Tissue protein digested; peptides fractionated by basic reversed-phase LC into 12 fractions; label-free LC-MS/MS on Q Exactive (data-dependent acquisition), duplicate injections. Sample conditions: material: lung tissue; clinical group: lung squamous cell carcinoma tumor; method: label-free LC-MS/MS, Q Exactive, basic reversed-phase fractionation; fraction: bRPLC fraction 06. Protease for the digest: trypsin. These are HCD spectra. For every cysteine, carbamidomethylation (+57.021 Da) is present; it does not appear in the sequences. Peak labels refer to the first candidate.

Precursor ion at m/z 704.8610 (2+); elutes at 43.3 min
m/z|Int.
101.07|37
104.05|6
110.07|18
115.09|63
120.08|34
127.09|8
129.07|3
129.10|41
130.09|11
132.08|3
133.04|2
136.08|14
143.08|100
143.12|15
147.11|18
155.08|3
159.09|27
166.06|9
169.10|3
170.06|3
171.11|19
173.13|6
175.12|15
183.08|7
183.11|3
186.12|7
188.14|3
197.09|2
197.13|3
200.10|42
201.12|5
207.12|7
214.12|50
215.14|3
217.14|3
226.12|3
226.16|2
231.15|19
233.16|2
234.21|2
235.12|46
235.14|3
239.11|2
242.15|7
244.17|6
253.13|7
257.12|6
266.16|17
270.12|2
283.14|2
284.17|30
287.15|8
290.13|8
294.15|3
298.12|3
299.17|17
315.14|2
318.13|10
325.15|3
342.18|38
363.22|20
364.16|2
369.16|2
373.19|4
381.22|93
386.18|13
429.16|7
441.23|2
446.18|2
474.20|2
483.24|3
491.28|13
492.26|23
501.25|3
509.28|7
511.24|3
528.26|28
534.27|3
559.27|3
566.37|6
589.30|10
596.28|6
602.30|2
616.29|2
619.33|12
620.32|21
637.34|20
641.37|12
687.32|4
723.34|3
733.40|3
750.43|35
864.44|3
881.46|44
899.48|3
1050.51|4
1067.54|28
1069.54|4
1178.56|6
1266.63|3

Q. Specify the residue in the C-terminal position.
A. It is lysine (K).

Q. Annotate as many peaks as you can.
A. 101.07 imm. Q, 104.05 imm. M, 110.07 imm. H, 115.09 a1, 129.10 y1-H2O, 130.09 y1-NH3, 143.08 b1, 147.11 y1, 159.09 imm. W, 186.12 a2, 200.10 internal AQ, 207.12 internal PH-CO, 214.12 b2, 226.12 internal QP, 235.12 internal PH, 242.15 internal IQ, 257.12 internal QQ, 266.16 y2-H2O, 284.17 y2, 287.15 internal QW-CO, 290.13 internal WM-CO, 315.14 internal QW, 318.13 internal WM, 325.15 b3-NH3, 342.18 b3, 363.22 y3-H2O, 373.19 internal MIQ, 381.22 y3, 386.18 internal AQW, 446.18 internal QWM, 492.26 y4-NH3, 501.25 internal MIQQ, 509.28 y4, 528.26 b4, 534.27 y8++, 559.27 internal QWMI, 620.32 y5-NH3, 637.34 y5, 733.40 y6-NH3, 750.43 y6, 864.44 y7-NH3, 881.46 y7, 1050.51 y8-NH3, 1067.54 y8, 1266.63 y10

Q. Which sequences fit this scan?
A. [Carbamyl]-VAQWMIQQPHK
Estimated confidence: confident, 99%
Runners-up: none

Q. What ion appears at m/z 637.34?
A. The signal at m/z 637.34 corresponds to y5, namely the last 5 residues (QQPHK), charge 1+.